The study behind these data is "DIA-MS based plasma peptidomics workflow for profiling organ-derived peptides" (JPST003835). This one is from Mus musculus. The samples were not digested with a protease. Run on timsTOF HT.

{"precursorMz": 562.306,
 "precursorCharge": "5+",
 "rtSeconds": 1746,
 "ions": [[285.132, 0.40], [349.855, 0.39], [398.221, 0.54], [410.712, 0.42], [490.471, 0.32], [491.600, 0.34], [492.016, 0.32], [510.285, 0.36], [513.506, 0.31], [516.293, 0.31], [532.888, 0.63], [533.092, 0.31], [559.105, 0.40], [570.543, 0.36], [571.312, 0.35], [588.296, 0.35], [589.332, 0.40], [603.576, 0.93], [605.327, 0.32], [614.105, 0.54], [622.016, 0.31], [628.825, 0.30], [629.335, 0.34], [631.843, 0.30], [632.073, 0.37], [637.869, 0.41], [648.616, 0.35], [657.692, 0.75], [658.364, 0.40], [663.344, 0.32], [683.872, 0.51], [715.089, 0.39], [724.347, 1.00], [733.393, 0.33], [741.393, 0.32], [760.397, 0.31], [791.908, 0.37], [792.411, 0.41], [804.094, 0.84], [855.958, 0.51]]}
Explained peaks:
683.87: y11++
741.39: y12++
791.91: y13++
855.96: y14++
657.69: y16+++
733.39: y18+++
804.09: y20+++
532.89: y22^5
285.13: b2
398.22: b3
724.35: b6
533.09: y22^5 M+1
792.41: y13++ M+1
Top hit: FHIPDNLFLKTDGRVKYTMNRNK
ID confidence: 0.90
Molecular formula: C126H199N37O34S | Explained intensity: 40% | Protein's organism: Mus musculus | Observed mass: 2806.494 Da | Stretches of unproven order: P4-D5, F8-L9, G13-K23